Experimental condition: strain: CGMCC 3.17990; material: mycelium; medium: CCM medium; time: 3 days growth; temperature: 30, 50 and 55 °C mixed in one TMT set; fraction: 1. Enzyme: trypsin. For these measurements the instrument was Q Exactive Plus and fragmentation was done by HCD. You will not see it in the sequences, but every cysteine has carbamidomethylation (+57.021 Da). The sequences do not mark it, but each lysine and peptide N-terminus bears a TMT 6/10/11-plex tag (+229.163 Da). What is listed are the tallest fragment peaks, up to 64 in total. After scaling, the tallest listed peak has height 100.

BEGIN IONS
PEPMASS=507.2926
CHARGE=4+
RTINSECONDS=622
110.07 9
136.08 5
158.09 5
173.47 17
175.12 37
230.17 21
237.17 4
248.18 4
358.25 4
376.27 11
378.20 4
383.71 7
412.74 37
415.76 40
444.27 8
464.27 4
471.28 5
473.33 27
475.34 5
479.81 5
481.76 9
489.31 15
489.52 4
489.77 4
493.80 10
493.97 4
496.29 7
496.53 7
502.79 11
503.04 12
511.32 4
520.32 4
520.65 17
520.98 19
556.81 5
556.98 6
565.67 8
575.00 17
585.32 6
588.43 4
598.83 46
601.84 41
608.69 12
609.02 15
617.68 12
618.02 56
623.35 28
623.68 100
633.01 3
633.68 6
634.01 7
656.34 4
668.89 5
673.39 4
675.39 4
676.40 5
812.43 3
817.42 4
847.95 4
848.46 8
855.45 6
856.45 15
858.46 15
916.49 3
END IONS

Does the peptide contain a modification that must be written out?
Nope.

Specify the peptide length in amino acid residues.
Its length is 11 residues.

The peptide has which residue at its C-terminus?
That is arginine (R).

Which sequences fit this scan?
QKDGVTDKYER - 99%

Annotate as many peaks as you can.
m/z 175.12: y1
m/z 412.74: y4²⁺
m/z 598.83: y8²⁺
m/z 656.34: y9²⁺
m/z 556.98: y10³⁺
m/z 358.25: b2²⁺
m/z 415.76: b3²⁺
m/z 444.27: b4²⁺
m/z 493.80: b5²⁺
m/z 601.84: b7²⁺
m/z 520.65: b8³⁺
m/z 575.00: b9³⁺
m/z 618.02: b10³⁺
m/z 158.09: y1-NH3
m/z 502.79: p-H2O⁴⁺
m/z 503.04: p-NH3⁴⁺
m/z 136.08: imm Y
m/z 230.17: cleaved tag
m/z 520.98: b8³⁺ iso1

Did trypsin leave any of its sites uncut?
2, located after K2 and K8.

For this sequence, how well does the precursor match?
The mass error is -2.5 ppm, as the calculated m/z is 507.2939.

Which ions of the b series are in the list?
b2, b3, b4, b5, b7, b8, b9 and b10.